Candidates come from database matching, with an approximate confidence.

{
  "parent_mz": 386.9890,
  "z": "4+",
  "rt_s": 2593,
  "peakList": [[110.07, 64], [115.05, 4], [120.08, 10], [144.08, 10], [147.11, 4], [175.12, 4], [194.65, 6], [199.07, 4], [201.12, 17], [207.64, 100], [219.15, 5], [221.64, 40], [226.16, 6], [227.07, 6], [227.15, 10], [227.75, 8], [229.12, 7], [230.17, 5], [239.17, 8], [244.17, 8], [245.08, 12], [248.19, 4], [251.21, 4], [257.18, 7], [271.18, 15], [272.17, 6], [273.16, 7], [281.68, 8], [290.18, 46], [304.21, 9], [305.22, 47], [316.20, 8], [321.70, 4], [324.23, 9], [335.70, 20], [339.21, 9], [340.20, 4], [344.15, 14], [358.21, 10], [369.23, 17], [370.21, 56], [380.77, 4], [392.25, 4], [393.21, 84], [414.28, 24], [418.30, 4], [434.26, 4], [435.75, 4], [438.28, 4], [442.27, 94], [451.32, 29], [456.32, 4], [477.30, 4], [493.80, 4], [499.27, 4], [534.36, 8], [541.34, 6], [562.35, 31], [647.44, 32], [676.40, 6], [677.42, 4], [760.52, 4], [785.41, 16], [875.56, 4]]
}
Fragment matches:
b1	442.27
b4++	393.21
immonium H	110.07
cleaved tag	305.22
b1++	221.64
y3	647.44
y1	451.32
a1	414.28
b3++	335.70
int(VE-CO)	201.12
b4	785.41
b2++	271.18
int(VED)	344.15
int(ED)	245.08
y3++	324.23
y2	534.36
int(VE)	229.12
int(ED-H2O)	227.07
b2	541.34
y6-H2O++	493.80
y4	760.52
y4++	380.77
y5	875.56
y5++	438.28
Peptide: (+304.21)-HVEDLLT(-18.01)K(+304.21)
P(correct): 0.90
Modifications: a TMTpro tag on the N-terminus, dehydration on T7 and a TMTpro tag on K8 | Error: +3.2 ppm | Share of listed intensity explained: 55% | From protein: Nucleoprotein TPR (TPR, P12270) | Residues: 253-260 | Precursor neutral mass: 1543.927 Da

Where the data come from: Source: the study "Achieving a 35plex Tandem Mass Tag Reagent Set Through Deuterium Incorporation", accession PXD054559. Species: Homo sapiens. The study extends TMTpro isobaric tagging to a 35-plex set by adding deuterium-containing reporter variants, normalising non-deuterated and deuterated channels as separate sub-plexes joined by a bridge channel. The approach was applied to compare protein expression between human cell lines and to a cysteine chemoproteomics experiment for compounds binding Pin1 cysteine-113. The digestion used trypsin. Fragmentation: HCD.